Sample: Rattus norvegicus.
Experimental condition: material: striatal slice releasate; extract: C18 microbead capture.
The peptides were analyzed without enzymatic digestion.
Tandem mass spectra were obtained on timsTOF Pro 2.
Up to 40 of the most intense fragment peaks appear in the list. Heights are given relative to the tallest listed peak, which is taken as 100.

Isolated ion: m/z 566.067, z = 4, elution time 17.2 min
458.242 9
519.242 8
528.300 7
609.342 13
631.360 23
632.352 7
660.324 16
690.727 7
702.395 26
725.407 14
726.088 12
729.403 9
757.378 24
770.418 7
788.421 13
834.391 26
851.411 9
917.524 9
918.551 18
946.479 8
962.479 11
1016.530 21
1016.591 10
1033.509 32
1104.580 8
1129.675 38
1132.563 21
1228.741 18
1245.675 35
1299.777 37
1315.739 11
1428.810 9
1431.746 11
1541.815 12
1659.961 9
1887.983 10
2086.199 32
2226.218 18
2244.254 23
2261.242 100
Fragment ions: {"y5": 631.36, "y6": 702.40, "y8": 917.52, "y9": 1016.59, "y10": 1129.68, "y11": 1228.74, "y12": 1299.78, "y20+++": 725.41, "b5": 519.24, "b8": 834.39, "b9": 962.48, "b10": 1033.51, "b12": 1245.68, "b14": 1431.75, "precursor": 2261.24}
Peptide call: SSSTRSIDKAVLVSKAEELLK - 0.99
Elemental formula: C97H173N27O34 | Calculated monoisotopic mass: 2260.2638 Da | Intensity explained: 54% | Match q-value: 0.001 | Protein: Disks large-associated protein 2 (Dlgap2, P97837) | Location: 695-715 | Taxon: Rattus norvegicus | Observed mass: 2260.239 Da